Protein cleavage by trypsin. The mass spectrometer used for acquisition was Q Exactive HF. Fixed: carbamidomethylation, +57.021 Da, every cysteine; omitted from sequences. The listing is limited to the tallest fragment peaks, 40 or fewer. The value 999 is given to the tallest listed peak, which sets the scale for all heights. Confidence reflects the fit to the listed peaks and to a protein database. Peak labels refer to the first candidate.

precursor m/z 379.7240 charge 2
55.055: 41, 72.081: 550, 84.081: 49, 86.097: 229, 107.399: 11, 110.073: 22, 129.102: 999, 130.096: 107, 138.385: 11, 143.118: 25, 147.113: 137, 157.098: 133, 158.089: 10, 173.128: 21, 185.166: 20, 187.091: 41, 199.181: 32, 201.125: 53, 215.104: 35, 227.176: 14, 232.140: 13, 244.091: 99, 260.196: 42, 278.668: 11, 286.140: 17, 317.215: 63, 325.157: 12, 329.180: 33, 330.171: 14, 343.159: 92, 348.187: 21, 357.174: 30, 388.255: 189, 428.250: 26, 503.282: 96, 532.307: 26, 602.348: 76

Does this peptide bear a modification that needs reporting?
Negative.

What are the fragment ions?
72.081	imm V
84.081	imm K-NH3
86.097	imm L/I
129.102	a2
147.113	y1
157.098	b2
215.104	VD internal
244.091	DAG internal
260.196	y2
286.140	VDA internal
317.215	y3
343.159	VDAG internal
357.174	DAGI internal
388.255	y4
503.282	y5
602.348	y6

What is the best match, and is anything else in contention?
GVVDAGIK (0.99)